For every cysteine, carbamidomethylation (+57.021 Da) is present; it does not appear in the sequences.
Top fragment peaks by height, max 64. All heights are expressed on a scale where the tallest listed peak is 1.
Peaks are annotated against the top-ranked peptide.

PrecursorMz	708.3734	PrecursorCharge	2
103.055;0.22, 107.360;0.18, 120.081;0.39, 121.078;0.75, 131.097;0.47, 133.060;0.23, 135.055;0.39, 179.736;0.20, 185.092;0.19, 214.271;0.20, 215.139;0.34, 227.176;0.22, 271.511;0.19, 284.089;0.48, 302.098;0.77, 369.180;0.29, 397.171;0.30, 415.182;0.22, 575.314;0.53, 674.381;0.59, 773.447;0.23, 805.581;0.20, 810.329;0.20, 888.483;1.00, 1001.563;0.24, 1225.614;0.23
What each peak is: internal LI 227.176; b3-H2O 284.089; b3 302.098; b4-H2O 397.171; b4 415.182; y6 575.314; y7 674.381; y8 773.447; y9 888.483; y10 1001.563
Best hit: EGDLIDVVGNSIGK [0.90]
Mods: none | Calculated mass: 1414.7304 Da | Protein match: Large ribosomal subunit protein uL3c (LOC112293294, A0A2K1J6M7) | Organism: Physcomitrium patens | Residues whose order the peaks leave open: E1-D3, G9-K14

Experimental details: The specimen is from Physcomitrium patens. The sample: material: protonema; treatment: high light; time: 1 h; mixed genotypes: wild type background (plastid roGFP2 sensor line) and gr1 knockout. The peptides result from digestion with trypsin. Spectra were acquired by HCD fragmentation; the instrument was Q Exactive.